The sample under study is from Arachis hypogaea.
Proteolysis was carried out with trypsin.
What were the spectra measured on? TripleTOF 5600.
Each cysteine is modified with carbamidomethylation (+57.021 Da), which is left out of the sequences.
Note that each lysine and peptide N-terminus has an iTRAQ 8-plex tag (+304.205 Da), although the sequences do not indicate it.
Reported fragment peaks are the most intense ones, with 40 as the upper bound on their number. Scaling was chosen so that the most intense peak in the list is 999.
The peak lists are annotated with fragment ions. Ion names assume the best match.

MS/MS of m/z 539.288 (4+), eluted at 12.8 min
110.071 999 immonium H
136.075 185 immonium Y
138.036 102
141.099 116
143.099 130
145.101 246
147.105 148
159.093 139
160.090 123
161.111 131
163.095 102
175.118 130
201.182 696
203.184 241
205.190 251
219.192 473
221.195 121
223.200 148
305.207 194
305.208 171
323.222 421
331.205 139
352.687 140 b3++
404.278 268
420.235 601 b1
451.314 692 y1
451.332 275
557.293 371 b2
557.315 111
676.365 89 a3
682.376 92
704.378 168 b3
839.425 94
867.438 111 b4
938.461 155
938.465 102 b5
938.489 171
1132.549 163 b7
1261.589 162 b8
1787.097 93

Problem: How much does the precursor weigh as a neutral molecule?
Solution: The expression (m/z − 1.00728) × 4 evaluates to 2153.123 Da.

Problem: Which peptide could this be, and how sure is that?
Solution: DHFYAHGEIESIK
Match confidence: 99%
Other possibilities: none

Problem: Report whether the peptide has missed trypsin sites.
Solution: No site was missed.

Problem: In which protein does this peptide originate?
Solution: Zinc finger CCCH domain-containing protein (Ahy_B02g059375, A0A445AGQ0), residues 246 to 258; number of other genes with the same peptide: 1.

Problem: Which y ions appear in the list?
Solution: y1.